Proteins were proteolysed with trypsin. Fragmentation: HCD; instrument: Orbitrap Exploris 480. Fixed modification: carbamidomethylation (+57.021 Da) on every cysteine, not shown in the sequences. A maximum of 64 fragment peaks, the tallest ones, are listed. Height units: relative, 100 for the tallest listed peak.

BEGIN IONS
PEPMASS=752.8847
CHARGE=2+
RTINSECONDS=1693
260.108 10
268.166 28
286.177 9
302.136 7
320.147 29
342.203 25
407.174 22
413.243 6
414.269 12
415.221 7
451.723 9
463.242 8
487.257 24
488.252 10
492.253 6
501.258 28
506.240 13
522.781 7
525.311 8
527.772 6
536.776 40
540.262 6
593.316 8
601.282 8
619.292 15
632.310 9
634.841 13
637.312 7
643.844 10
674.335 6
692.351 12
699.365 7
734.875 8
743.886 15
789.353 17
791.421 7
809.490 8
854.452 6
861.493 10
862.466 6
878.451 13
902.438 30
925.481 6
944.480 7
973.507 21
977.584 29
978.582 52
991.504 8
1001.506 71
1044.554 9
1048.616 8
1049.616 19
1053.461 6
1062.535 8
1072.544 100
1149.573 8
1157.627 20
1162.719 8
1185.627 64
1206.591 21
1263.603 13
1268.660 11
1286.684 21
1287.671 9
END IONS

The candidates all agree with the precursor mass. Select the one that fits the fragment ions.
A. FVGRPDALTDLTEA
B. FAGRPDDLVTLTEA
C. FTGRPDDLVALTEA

Candidate C: FTGRPDDLVALTEA.

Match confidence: high, 99%
Fragment assignments: 268.166 -> ALT-H2O internal, 286.177 -> ALT internal, 302.136 -> y3-H2O, 320.147 -> y3, 415.221 -> y4-H2O, 451.723 -> b8++, 492.253 -> b9-H2O++, 501.258 -> b9++, 527.772 -> b10-H2O++, 536.776 -> b10++, 593.316 -> b11++, 634.841 -> b12-H2O++, 643.844 -> b12++, 699.365 -> b13-H2O++, 743.886 -> prec-H2O++, 789.353 -> b7, 902.438 -> b8, 973.507 -> a9, 1001.506 -> b9, 1044.554 -> a10, 1072.544 -> b10, 1157.627 -> a11, 1185.627 -> b11, 1268.660 -> b12-H2O, 1286.684 -> b12